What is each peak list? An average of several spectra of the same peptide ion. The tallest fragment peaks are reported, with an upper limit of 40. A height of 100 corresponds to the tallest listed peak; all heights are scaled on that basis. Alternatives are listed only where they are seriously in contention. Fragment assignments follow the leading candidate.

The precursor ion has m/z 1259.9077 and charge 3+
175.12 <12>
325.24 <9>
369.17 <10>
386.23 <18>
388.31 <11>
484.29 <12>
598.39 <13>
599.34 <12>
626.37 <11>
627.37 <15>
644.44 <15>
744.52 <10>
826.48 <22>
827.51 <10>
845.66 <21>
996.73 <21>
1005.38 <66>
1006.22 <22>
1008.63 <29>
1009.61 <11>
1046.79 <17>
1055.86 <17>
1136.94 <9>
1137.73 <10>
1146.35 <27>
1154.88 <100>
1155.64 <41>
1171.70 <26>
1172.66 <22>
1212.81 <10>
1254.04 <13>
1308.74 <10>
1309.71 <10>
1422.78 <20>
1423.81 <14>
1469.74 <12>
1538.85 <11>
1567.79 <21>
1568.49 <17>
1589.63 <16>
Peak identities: 175.12 = y1 | 388.31 = y3 | 744.52 = y6 | 845.66 = y7 | 1008.63 = y8 | 1171.70 = y9 | 1308.74 = y10 | 1423.81 = y11 | 1538.85 = y12 | 1005.38 = y16(2+) | 1154.88 = y19(2+) | 1212.81 = y20(2+) | 1567.79 = y27(2+) | 386.23 = b3 | 644.44 = b6 | 1469.74 = b14 | 996.73 = y16-H2O(2+) | 1146.35 = y19-H2O(2+) | 369.17 = b3-NH3 | 626.37 = b6-H2O | 627.37 = b6-NH3 | 1254.04 = p-H2O(3+) | 1009.61 = y8 iso1 | 1172.66 = y9 iso1 | 1309.71 = y10 iso1
Interpretation: C(cam)PQNGSPSALNDLDPTTPNLFDN(deam)HYYTNLEVNR - moderate / C(cam)PQNGSPSALNDLDPTTPN(deam)LFDNHYYTNLEVNR - very low
Positional isomers that this scan does not fully resolve.

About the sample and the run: The sample is from Zea mays. Precursors were fragmented using HCD. Fragment masses are of low resolution, good to about 0.5 m/z.